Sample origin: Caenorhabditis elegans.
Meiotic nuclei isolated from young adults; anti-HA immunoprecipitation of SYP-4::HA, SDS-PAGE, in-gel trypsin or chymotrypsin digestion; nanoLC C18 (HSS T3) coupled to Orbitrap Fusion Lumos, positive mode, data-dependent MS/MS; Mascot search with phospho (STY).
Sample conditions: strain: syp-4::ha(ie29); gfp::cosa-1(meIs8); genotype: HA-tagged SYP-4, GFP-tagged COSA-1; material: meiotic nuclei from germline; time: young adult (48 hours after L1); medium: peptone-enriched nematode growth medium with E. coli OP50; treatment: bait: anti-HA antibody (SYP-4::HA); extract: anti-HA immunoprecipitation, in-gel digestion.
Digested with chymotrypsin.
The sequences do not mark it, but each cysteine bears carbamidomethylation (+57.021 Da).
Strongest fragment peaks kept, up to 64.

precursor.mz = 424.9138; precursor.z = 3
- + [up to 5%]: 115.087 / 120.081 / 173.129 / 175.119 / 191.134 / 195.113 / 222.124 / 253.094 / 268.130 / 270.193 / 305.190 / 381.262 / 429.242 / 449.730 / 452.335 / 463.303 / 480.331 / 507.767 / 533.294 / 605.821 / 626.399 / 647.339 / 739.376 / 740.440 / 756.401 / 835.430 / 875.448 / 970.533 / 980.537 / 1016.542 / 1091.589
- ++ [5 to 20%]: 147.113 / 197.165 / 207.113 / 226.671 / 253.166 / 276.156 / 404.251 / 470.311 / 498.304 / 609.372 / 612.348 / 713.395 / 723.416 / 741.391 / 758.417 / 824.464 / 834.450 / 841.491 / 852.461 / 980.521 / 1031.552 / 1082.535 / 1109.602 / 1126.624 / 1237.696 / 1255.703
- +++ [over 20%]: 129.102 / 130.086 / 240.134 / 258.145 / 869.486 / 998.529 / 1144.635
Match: KLRVENEKEK (0.99)
Modifications: none
Theoretical neutral mass: 1271.7197 Da
Mass error: -0.1 ppm
Intensity explained: 60%
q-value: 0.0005
Protein: Small ribosomal subunit protein uS15m (mrps-15, Q9NAP9)
Protein positions: 238-247
Taxon: Caenorhabditis elegans
Order not fixed by the main ion series: V4-E5
Peak assignments: 129.102: y1-H2O, 130.086: y1-NH3, 147.113: y1, 191.134: b3-NH3(2+), 258.145: y2-H2O, 270.193: int(LR), 276.156: y2, 305.190: b5-NH3(2+), 381.262: b3-NH3, 404.251: y3, 480.331: b4-NH3, 498.304: int(LRVE), 507.767: y8-NH3(2+), 533.294: y4, 609.372: b5-NH3, 626.399: b5, 647.339: y5, 723.416: b6-NH3, 740.440: b6, 841.491: a7, 852.461: b7-NH3, 869.486: b7, 875.448: y7, 1031.552: y8, 1109.602: b9-NH3, 1126.624: b9, 1144.635: y9